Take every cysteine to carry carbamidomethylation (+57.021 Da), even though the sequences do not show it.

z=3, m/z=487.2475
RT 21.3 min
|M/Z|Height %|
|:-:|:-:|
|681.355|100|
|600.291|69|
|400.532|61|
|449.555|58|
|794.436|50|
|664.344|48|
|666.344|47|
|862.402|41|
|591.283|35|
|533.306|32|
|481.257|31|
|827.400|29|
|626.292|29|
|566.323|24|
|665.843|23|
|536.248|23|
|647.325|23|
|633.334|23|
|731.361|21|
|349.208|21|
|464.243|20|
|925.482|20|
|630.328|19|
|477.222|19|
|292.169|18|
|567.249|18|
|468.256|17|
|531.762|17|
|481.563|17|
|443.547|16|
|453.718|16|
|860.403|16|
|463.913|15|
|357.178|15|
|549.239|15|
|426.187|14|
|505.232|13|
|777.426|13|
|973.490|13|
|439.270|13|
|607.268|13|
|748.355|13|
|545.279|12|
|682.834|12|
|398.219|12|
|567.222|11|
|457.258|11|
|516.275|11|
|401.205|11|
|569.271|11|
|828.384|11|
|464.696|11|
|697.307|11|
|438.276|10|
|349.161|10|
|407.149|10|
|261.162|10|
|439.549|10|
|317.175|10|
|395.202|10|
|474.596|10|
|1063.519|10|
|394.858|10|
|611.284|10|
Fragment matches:
ion	m/z
y3 +TTK	349.208
y5 +FH	633.334
y5(2+)	317.175
y6 +D	748.355
y7 +N	862.402
y9(2+) +SI	531.762
y10(2+) +H	600.291
y10(3+)	400.532
y11(3+) +F	449.555
b2 +LF	261.162
b3 +H	398.219
b7	827.400
y4-18	468.256
y10-18(2+)	591.283
Shortlist:
1. LFHSINDFHTTK	99%
Mods: none
Molecular formula: C67H98N18O19
Bonds covered: 7 of 11
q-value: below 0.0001
Likely interfering peptide: KAGLYMIDQYKK (3+, m/z 486.60): b5 533.306, b6 664.344, y5 681.355, b7 777.426, y6 794.436, y7 925.482

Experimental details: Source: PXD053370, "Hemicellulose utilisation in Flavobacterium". Species: Flavobacterium sp. F52. Experimental condition: strain: DSM2064 (UW101); material: whole cells; medium: minimal A medium with xyloglucan. The digest was prepared with trypsin. Spectra from Orbitrap Fusion.